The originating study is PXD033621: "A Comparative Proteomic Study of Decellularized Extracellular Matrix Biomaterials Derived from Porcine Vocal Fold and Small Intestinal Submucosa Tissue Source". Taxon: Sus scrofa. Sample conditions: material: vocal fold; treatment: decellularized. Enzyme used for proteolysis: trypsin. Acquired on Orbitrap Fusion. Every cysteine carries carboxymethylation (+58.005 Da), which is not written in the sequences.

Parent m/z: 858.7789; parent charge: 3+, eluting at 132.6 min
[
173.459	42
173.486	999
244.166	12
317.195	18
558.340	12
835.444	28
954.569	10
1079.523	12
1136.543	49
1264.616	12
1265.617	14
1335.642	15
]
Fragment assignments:
y_3: 317.195
y_6: 558.340
y_8: 835.444
y_10: 1079.523
y_11: 1136.543
y_13: 1335.642
b_10: 954.569
Best match: AVSSAIAQLLGEVAQGN(+0.98)ENYAGIAAR
Match confidence: 85%
Next best: n/a
Modified residues: deamidation on N17
Elemental formula: C110H180N32O39
Theoretical neutral mass: 2573.3085 Da
Precursor mass error: +2.5 ppm
Share of listed intensity explained: 12%
Order taken from the database: A1-L10, G11-V13, A14-Q15, N17-E18, N19-Y20, A21-I23, A24-R26